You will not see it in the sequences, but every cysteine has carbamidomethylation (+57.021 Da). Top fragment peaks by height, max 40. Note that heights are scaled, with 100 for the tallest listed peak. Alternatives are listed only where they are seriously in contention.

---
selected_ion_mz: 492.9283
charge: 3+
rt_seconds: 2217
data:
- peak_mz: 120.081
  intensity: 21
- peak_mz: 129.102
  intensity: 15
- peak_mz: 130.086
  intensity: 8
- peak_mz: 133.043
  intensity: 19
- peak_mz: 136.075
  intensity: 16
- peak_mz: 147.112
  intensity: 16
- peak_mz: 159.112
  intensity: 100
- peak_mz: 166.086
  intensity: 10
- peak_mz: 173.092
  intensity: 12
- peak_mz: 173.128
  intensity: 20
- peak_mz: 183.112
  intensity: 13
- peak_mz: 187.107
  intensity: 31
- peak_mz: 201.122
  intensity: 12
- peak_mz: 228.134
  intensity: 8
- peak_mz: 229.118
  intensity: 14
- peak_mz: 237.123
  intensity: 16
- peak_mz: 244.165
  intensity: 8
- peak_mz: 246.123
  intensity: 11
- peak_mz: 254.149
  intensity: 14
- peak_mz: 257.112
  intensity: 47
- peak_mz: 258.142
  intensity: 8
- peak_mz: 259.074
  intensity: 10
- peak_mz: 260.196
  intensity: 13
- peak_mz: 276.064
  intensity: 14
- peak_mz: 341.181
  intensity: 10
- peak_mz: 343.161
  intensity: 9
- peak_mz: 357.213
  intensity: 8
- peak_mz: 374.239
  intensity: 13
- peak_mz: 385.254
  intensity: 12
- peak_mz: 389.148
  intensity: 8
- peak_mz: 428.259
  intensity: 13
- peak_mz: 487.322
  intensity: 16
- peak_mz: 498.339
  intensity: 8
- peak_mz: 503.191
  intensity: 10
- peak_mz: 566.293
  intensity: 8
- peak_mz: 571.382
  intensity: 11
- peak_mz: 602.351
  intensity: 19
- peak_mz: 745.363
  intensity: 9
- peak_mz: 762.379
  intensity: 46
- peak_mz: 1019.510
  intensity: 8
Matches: {"SVATVGSICDLNLK": "firm, 99%"}
Calculated monoisotopic mass: 1475.7654 Da
Precursor mass error: -1.6 ppm
Explained intensity: 69%
Backbone bonds with an ion: 9 of 13
Protein: Filamin-B (FLNB, O75369)
Position in protein: 2107-2120
Neutral mass: 1475.763 Da
Order taken from the database: S1-V2, T4-V5, G6-I8
Ion assignments: {"129.10": "y1-H2O", "130.09": "y1-NH3", "133.04": "Imm-C(cam)", "147.11": "y1", "159.11": "a2", "173.09": "int. AT", "173.13": "int. TV-CO", "183.11": "int. TV-H2O", "187.11": "b2", "201.12": "int. TV", "228.13": "int. LN", "229.12": "int. DL", "244.17": "y4(2+)", "258.14": "b3", "260.20": "y2", "276.06": "int. CD", "341.18": "b4-H2O", "343.16": "int. DLN", "357.21": "y3-NH3", "374.24": "y3", "389.15": "int. ICD", "487.32": "y4", "503.19": "int. CDLN", "602.35": "y5", "762.38": "y6", "1019.51": "y9"}

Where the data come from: The analysed material came from Homo sapiens. Conditions of this sample: run type: fraction series; strain: HCCLM3; material: cells; health: hepatocellular carcinoma; method: Q Exactive, data-dependent LC-MS/MS. Precursor fragmentation: HCD.